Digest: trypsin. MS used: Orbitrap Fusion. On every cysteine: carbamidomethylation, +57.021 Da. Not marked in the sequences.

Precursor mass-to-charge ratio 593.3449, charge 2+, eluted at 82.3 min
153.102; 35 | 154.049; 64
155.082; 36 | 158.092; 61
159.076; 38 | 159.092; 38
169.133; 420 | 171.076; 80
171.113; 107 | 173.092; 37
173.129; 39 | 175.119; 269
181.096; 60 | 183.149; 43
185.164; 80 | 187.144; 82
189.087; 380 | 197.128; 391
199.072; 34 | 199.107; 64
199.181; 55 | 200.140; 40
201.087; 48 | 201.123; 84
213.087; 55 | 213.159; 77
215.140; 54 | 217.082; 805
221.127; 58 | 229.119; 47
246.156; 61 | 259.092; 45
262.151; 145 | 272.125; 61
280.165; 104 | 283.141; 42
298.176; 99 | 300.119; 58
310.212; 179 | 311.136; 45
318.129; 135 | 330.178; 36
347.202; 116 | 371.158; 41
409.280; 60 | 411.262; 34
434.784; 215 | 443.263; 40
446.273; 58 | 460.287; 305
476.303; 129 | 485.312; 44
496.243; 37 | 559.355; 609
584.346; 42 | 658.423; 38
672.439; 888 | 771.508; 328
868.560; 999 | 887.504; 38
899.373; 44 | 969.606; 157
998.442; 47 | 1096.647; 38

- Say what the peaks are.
  175.12 is y1 +R | 246.16 is y2 +A | 347.20 is y3 +T | 460.29 is y4 +L | 559.36 is y5 +V | 672.44 is y6 +I | 771.51 is y7 +V | 868.56 is y8 +P | 434.78 is y8 2+ | 969.61 is y9 +T | 485.31 is y9 2+ | 217.08 is b2 +SE | 318.13 is b3 +T | 158.09 is y1-NH3 | 330.18 is y3-NH3 | 443.26 is y4-NH3 | 476.30 is y9-H2O 2+ | 199.07 is b2-H2O | 300.12 is b3-H2O | 496.24 is b5-H2O | 189.09 is a2 | 155.08 is int TA-H2O | 169.13 is int PV-CO | 171.11 is int TP-CO | 173.09 is int TA | 181.10 is int TP-H2O | 185.16 is int VI-CO | 187.14 is int LT-CO | 197.13 is int PV | 199.11 is int TP | 213.16 is int VI | 215.14 is int LT | 280.17 is int TPV-H2O | 298.18 is int TPV | 310.21 is int PVI | 409.28 is int PVIV | 411.26 is int TPVI

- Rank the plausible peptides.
  SETPVIVLTAR (secure)

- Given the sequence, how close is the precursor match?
  The calculated m/z equals 593.3455; accordingly, the error equals -1.0 ppm.

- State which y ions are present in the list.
  y1, y2, y3, y4, y5, y6, y7, y8 and y9.

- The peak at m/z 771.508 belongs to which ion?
  m/z 771.508 = y7; the last 7 residues (VIVLTAR), charge 1+.